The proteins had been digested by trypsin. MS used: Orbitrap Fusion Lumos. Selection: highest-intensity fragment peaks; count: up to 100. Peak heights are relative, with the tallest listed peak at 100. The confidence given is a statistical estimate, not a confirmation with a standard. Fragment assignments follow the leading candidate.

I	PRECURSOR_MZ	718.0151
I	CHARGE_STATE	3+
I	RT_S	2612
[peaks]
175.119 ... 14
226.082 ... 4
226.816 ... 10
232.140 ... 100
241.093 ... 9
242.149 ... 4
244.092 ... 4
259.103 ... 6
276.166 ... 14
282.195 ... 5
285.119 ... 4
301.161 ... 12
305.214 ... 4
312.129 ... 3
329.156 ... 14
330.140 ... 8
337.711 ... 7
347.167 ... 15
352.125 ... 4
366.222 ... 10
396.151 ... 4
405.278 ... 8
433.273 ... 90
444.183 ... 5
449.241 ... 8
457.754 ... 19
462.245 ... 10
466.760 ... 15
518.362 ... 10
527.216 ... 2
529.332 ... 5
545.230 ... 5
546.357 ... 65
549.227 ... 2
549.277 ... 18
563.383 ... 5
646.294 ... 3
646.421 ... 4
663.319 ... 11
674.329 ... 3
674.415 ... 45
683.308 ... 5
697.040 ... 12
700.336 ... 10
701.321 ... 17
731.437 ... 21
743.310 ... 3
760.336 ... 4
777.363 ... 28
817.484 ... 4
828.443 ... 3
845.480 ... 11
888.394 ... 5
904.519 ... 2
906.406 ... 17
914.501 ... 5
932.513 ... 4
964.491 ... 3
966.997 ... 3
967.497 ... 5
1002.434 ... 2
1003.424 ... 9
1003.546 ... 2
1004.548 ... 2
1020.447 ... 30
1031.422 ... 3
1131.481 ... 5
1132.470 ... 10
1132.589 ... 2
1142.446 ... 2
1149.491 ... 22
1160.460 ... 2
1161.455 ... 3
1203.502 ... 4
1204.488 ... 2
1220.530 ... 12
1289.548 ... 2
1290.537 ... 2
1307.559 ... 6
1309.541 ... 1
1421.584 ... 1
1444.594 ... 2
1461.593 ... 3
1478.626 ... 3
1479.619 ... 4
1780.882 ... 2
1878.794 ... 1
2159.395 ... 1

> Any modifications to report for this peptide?
Yes. To report: a TMTpro tag on the N-terminus.

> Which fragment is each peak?
175.119  y1
276.166  y2
462.245  y3
549.277  y4
663.319  y5
777.363  y6
906.406  y7
1020.447  y8
1149.491  y9
1220.530  y10
1307.559  y11
1478.626  y13
433.273  b1
546.357  b2
674.415  b3
731.437  b4
845.480  b5
932.513  b6
1003.546  b7
1132.589  b8
646.294  y5-NH3
760.336  y6-NH3
888.394  y7-H2O
1002.434  y8-H2O
1003.424  y8-NH3
1131.481  y9-H2O
1132.470  y9-NH3
1203.502  y10-NH3
1289.548  y11-H2O
1290.537  y11-NH3
1461.593  y13-NH3
529.332  b2-NH3
914.501  b6-H2O
405.278  a1
518.362  a2
646.421  a3
817.484  a5
904.519  a6
226.082  EN-H2O internal
241.093  GNS-H2O internal
242.149  IQ internal
244.092  EN internal
259.103  GNS internal
330.140  GNSA internal
305.214  whole tag
1004.548  b7+i
1479.619  y13+i

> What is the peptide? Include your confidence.
1. [+304.2071]-QIQGNSAENENNSWTR [confident, 99%]

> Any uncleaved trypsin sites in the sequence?
None.

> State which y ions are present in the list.
y1, y2, y3, y4, y5, y6, y7, y8, y9, y10, y11 and y13.

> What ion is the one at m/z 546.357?
At m/z 546.357: b2, corresponding to the first 2 residues (QI), charge 1+.